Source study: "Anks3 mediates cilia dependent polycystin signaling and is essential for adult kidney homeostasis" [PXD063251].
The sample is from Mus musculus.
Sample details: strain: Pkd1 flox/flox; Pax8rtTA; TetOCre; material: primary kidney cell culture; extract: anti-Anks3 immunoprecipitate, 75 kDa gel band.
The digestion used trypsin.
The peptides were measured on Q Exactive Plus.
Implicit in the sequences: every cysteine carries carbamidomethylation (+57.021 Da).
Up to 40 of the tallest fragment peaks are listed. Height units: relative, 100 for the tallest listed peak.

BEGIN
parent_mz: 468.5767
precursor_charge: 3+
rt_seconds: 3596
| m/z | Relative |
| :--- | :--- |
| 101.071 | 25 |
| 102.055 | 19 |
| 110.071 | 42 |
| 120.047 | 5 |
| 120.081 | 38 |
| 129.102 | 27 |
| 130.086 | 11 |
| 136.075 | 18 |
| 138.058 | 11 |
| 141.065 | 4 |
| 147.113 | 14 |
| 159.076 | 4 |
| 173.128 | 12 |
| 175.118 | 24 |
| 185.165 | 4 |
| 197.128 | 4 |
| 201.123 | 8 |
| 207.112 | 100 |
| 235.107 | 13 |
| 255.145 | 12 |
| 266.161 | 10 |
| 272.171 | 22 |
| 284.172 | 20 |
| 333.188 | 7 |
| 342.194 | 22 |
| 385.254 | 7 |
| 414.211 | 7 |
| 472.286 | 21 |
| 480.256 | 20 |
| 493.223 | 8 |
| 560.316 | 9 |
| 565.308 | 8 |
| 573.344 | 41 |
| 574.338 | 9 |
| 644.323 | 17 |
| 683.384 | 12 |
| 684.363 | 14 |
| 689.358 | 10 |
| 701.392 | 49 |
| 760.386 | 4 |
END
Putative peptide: KSLEDAAEYIHK (probable)
PTMs: none
Formula: C62H98N16O21
Matched intensity: 29%
From protein: Ankycorbin (Rai14, Q9EP71)
Organism: Mus musculus
Identified fragments: {"102.055": "imm(E)", "110.071": "imm(H)", "129.102": "y1-H2O", "130.086": "y1-NH3", "136.075": "imm(Y)", "147.113": "y1", "266.161": "y2-H2O", "284.172": "y2", "414.211": "internal YIH", "560.316": "y4", "644.323": "b6", "689.358": "y5", "760.386": "y6"}